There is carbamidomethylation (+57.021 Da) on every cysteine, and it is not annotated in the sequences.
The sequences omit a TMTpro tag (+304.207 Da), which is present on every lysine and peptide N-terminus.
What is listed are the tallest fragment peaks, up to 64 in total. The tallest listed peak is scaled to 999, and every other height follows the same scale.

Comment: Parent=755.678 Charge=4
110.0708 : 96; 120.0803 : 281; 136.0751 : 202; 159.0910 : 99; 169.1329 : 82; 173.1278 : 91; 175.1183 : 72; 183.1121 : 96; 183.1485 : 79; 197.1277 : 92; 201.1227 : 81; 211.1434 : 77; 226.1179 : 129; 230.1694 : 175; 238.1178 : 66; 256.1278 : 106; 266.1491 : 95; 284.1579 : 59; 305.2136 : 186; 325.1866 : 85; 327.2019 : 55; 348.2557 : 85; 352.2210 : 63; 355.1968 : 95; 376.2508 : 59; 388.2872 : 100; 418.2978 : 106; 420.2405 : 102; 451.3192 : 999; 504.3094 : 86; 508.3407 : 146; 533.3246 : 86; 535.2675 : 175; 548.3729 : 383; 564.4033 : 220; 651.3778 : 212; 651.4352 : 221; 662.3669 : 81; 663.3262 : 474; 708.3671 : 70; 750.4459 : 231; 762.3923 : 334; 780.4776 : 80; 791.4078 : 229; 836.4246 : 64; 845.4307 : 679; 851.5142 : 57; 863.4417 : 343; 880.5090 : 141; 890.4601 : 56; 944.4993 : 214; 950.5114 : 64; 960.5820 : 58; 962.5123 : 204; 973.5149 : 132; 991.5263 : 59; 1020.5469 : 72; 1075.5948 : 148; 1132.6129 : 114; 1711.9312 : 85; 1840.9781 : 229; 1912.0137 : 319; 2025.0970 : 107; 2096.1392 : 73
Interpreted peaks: y1 = 451.3192, y2 = 508.3407, b2 = 533.3246, b3 = 662.3669, b4 = 791.4078, b6 = 991.5263, b6-H2O = 973.5149, tag ion = 305.2136
Peptide matches:
1) EVEEISLLLPQVEECVLNLGK - highly likely
Chemical formula: C122[13C]14H229N27[15N]4O42S | Calculated mass: 3018.6808 Da | Share of listed intensity explained: 19% | Backbone bonds with an ion: 6 of 20 | Protein match: Nucleolar protein 56 (Nop56, Q9D6Z1) | Location: 21-41 | Protein's organism: Mus musculus | Stretches of unproven order: E1-V2, I5-S6, L7-L19
Looks chimeric with: DDQVTVIGAGVTLHEALAAAESLK, charge 4, m/z 754.93; its peaks: b2 = 535.2675, y2 = 564.4033, y3 = 651.4352, b3 = 663.3262, b4 = 762.3923, y4 = 780.4776, y5 = 851.5142, b5 = 863.4417, b6 = 962.5123, b7 = 1075.5948, b8 = 1132.6129

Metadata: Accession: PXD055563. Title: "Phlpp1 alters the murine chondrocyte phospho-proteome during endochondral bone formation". Biological source: Mus musculus. Sample conditions: material: chondrocytes; extract: total protein (unenriched); fraction: 04. The proteins were cleaved with trypsin. Data acquired on Orbitrap Fusion Lumos.